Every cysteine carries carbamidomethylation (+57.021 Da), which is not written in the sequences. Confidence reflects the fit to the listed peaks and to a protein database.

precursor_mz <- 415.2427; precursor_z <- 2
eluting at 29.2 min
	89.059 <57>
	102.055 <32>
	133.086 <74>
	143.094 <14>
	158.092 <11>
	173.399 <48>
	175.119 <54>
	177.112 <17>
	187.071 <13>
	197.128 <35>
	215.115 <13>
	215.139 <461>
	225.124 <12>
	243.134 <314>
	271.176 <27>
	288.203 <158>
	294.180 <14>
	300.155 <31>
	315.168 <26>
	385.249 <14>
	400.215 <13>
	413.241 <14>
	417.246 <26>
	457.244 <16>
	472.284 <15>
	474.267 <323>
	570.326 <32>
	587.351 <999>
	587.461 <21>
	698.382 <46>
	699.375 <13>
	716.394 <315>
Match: LELGELR, secure, 99%
Molecular formula: C36H64N10O12 | Calculated monoisotopic mass: 828.4705 Da | Mass error: +0.4 ppm | Explained intensity: 89% | Bond coverage: 6 of 6 | Source protein: Uncharacterized protein (FEAC_18150, A0A0D8FT46) | Taxon: Ferrimicrobium acidiphilum | Observed mass: 828.471 Da | Order not fixed by the main ion series: none
Labelled peaks: 175.119 y1+ +R | 288.203 y2+ +L | 417.246 y3+ +E | 474.267 y4+ +G | 587.351 y5+ +L | 294.180 y5++ | 716.394 y6+ +E | 243.134 b2+ +LE | 413.241 b4+ +LG | 158.092 y1-NH3+ | 271.176 y2-NH3+ | 400.215 y3-NH3+ | 457.244 y4-NH3+ | 570.326 y5-NH3+ | 698.382 y6-H2O+ | 225.124 b2-H2O+ | 215.139 a2+ | 187.071 int GE | 300.155 int ELG | 102.055 imm E

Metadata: Organism: Ferrimicrobium acidiphilum DSM 19497. The sample: run type: fraction series; strain: DSM 19497; material: cells; fraction: basic reverse phase fraction 06. Enzyme used for proteolysis: trypsin. Run on Orbitrap Fusion, fragmented with HCD.